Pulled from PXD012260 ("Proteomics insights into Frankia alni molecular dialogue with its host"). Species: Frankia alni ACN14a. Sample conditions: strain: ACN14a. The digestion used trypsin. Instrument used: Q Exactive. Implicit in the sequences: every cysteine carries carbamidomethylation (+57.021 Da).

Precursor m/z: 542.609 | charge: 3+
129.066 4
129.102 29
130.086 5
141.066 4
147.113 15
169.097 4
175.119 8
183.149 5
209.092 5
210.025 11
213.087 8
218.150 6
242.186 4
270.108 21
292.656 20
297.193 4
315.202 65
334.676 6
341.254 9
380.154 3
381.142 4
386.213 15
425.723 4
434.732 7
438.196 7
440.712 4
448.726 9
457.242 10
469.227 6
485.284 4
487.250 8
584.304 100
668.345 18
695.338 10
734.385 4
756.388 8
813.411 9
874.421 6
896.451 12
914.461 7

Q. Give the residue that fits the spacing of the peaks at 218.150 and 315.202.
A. gap=97.052; residue=proline (P); residue mass=97.053

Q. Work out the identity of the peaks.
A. 147.113 is y1 +K | 218.150 is y2 +A | 315.202 is y3 +P | 487.250 is y5 +GD | 584.304 is y6 +P | 292.656 is y6²⁺ | 242.186 is b2 +KL | 341.254 is b3 +V | 756.388 is b7 | 813.411 is b8 +G | 914.461 is b9 +T | 129.102 is y1-H2O | 130.086 is y1-NH3 | 297.193 is y3-H2O | 695.338 is y7-NH3 | 896.451 is b9-H2O | 448.726 is b9-H2O²⁺ | 169.097 is PA internal | 213.087 is DP internal | 270.108 is PGD internal | 438.196 is PGDPA internal

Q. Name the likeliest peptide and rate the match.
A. {"KLVQDGDGTQPGDPAK": 0.99}

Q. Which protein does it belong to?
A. 3-ketoacyl-acyl carrier protein oxidoreductase (Partial match) (FRAAL3642, Q0RJM7), residues 335 to 350.

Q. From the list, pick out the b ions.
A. b2, b3, b7, b8 and b9.

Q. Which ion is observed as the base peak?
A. Ion: y6. m/z: 584.304. Corresponds to the last 6 residues (PGDPAK), charge 1+.